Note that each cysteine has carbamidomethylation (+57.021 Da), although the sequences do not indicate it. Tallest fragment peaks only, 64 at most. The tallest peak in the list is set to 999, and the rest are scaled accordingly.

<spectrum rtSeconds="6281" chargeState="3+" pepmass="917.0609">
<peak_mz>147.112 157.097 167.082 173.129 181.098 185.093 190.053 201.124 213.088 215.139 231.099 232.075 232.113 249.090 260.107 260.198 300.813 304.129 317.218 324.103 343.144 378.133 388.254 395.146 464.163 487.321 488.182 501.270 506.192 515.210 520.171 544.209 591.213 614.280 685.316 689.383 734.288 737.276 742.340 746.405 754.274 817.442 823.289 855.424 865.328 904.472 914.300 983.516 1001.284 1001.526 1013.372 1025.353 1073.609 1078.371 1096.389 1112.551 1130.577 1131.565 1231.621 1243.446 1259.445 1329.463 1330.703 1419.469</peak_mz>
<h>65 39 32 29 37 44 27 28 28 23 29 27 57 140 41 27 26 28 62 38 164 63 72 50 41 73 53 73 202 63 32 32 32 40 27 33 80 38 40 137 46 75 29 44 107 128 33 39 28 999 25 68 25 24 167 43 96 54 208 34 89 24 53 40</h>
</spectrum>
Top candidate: M[Oxidation]TEQPMMCAYCVTEPSAGSDVAGIK
ID confidence: 0.99
Modifications: oxidation on M1 | Theoretical neutral mass: 2748.1573 Da | Mass error: +1.3 ppm | Share of listed intensity explained: 80% | Cleavages seen: 21 of 24 | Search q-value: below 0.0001 | Species: Rattus norvegicus | Stretches of unproven order: M1-T2, P5-M6, S19-D20
Peak labels: 147.112 [y1] | 173.129 [int. VT-28] | 185.093 [b2-64] | 201.124 [int. VT] | 213.088 [int. TE-18] | 231.099 [int. TE] | 232.075 [int. CA] | 232.113 [int. CV-28] | 249.090 [b2] | 260.107 [int. CV] | 260.198 [y2] | 317.218 [y3] | 324.103 [int. YC] | 378.133 [b3] | 388.254 [y4] | 487.321 [y5] | 488.182 [b4-18] | 501.270 [y11(2+)] | 506.192 [b4] | 515.210 [int. PSAGSD] | 520.171 [int. PMMC] | 591.213 [int. PMMCA] | 689.383 [y7] | 734.288 [b6] | 746.405 [y8] | 754.274 [int. PMMCAY] | 817.442 [y9] | 865.328 [b7] | 904.472 [y10] | 983.516 [y11-18] | 1001.526 [y11] | 1025.353 [b8] | 1078.371 [b9-18] | 1096.389 [b9] | 1112.551 [y12-18] | 1130.577 [y12] | 1231.621 [y13] | 1259.445 [b10] | 1330.703 [y14] | 1419.469 [b11]

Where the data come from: Sample: Rattus norvegicus. The study asks how long-term dietary disulfiram changes the liver proteome in relation to its anti-obesity effects. Male Sprague-Dawley rats were fed standard diet alone or supplemented with a low or high dose of disulfiram for 12 weeks (8 per group). Livers were analysed by label-free proteomics. Sample details: strain: Sprague-Dawley; material: liver; treatment: disulfiram; dose: 100 mg/kg body weight; medium: standard diet; time: 12 weeks. Digestion enzyme: trypsin. Spectra from Q Exactive, fragmentation method HCD.